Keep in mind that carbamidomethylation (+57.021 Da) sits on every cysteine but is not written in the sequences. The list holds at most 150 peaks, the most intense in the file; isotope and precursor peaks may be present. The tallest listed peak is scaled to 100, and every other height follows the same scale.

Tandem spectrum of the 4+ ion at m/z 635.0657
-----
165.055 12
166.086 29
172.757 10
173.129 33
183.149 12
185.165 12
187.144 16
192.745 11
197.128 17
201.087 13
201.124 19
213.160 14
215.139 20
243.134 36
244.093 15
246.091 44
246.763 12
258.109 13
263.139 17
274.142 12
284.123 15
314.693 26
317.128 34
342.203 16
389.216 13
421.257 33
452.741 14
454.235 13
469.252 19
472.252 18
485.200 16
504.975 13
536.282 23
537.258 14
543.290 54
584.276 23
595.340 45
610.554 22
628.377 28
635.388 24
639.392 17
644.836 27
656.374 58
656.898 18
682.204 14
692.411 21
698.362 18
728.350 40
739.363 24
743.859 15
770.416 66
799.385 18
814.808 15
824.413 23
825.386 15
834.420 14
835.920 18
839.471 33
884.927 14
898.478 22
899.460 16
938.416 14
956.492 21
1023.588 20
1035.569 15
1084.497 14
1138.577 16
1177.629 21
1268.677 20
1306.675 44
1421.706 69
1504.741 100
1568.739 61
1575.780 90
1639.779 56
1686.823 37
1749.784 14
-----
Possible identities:
1. TVRDALNQAM[Oxidation]DEEIKRDDRVF - 0.99
PTMs: oxidation on M10; Chemical formula: C105H173N33O38S; Theoretical neutral mass: 2536.2340 Da; Mass error: -0.1 ppm; Share of listed intensity explained: 44%; Bonds covered: 13 of 20; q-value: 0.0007; Protein: Pyruvate dehydrogenase E1 component subunit beta, mitochondrial (pdhb-1, O44451); Taxon: Caenorhabditis elegans; Observed mass: 2536.234 Da; Cleavage: one end was not made by the enzyme; Order not shown by the fragments: T1-V2, R3-D4, E13-D17, R19-V20
Ions assigned: y1 = 166.086; y3 = 421.257; y4 = 536.282; y9 = 1177.629; y10 = 1306.675; y11 = 1421.706; y12 = 1568.739; y13 = 1639.779; b2 = 201.124; b4 = 472.252; b5 = 543.290; b6 = 656.374; b7 = 770.416; b8 = 898.478; y10-H2O++ = 644.836; y12-CH4SO = 1504.741; y13-CH4SO = 1575.780; a2 = 173.129; a6 = 628.377

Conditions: Source species: Caenorhabditis elegans. Experimental condition: strain: syp-4::ha(ie29); gfp::cosa-1(meIs8); genotype: HA-tagged SYP-4, GFP-tagged COSA-1; material: meiotic nuclei from germline; time: young adult (48 hours after L1); medium: peptone-enriched nematode growth medium with E. coli OP50; treatment: bait: anti-HA antibody (SYP-4::HA); extract: anti-HA immunoprecipitation, in-gel digestion. The protease here was chymotrypsin.